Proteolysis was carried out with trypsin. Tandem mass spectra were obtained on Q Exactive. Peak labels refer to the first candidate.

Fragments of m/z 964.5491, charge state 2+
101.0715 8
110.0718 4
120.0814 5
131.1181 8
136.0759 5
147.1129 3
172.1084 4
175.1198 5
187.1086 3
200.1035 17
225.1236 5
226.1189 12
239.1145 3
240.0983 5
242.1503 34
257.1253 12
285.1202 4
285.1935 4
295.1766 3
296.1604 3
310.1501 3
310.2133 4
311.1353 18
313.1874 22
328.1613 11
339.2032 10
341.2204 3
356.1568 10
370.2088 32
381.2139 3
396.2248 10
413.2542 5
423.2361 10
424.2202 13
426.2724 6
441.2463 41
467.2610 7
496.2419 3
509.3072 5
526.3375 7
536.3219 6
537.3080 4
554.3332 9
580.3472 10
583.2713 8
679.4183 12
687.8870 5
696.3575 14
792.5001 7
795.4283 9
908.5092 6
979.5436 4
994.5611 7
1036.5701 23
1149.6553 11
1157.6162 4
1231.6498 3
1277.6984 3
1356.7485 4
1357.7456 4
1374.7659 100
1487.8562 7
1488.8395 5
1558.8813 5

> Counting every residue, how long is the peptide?
18 residues long.

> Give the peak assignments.
y1 = 147.11, y3 = 381.21, y4 = 496.24, y5 = 583.27, y6 = 696.36, y7 = 795.43, y8 = 908.51, y9 = 979.54, y10 = 1036.57, y11 = 1149.66, y13 = 1374.77, y13++ = 687.89, y14 = 1487.86, y15 = 1558.88, b2 = 242.15, b3 = 370.21, b4 = 441.25, b5 = 554.33, y13-H2O = 1356.75, y13-NH3 = 1357.75, b2-NH3 = 225.12, b4-H2O = 423.24, b4-NH3 = 424.22, b5-H2O = 536.32, b5-NH3 = 537.31, a4 = 413.25, a5 = 526.34, internal QA-CO = 172.11, internal QA = 200.10, internal PQ = 226.12, internal QQ = 257.13, internal QAL = 313.19, internal QQA = 328.16, internal LPQ = 339.20, internal GALV = 341.22, internal PQIG = 396.22, internal PQIGA = 467.26, internal PQIGAL = 580.35, immonium Q = 101.07, immonium Y = 136.08

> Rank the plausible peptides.
IQQALPQIGALVLSDYAK
ID confidence: firm

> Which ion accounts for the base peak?
You are looking at y13 at m/z 1374.7659, which corresponds to the last 13 residues (PQIGALVLSDYAK), charge 1+.

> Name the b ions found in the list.
b2, b3, b4 and b5.

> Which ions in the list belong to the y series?
y1, y3, y4, y5, y6, y7, y8, y9, y10, y11, y13, y14 and y15.

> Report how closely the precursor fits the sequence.
Theoretical m/z = 964.5462, thus error = +3.0 ppm.